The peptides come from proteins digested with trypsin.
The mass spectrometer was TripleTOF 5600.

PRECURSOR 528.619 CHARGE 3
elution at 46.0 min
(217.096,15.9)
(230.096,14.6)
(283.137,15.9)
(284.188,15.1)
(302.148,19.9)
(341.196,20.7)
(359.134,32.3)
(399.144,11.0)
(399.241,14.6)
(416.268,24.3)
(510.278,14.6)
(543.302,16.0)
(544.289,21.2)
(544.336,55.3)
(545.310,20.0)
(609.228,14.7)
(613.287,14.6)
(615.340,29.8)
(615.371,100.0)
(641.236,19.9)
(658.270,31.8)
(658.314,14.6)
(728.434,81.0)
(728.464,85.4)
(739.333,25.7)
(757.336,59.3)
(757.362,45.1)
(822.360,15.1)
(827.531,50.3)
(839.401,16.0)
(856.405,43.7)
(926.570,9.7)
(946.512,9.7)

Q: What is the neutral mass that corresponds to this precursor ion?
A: Mass (neutral) 1582.835 Da, computed as (m/z − 1.00728) × 3.

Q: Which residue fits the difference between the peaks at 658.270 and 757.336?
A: The peaks are 99.066 apart, matching valine (V) with residue mass 99.068.

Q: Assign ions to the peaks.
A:
416.268: y3 +QLR
544.336: y4 +Q
615.371: y5 +A
728.434: y6 +L
827.531: y7 +V
926.570: y8 +V
359.134: b3 +NDE
658.270: b6 +LDA
757.336: b7 +V
856.405: b8 +V
399.241: y3-NH3
641.236: b6-NH3
739.333: b7-H2O
839.401: b8-NH3

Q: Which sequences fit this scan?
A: NDELDAVVLAQQLR [99%]

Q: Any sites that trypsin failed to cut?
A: No missed cleavages.

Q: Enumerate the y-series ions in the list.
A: y3, y4, y5, y6, y7 and y8.

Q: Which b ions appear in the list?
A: b3, b6, b7 and b8.

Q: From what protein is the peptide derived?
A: Vesicle-fusing ATPase (NSF_1, A0A3L6EDQ5, Zea mays), residues 169 to 182; the same sequence is also encoded elsewhere (other genes: 4).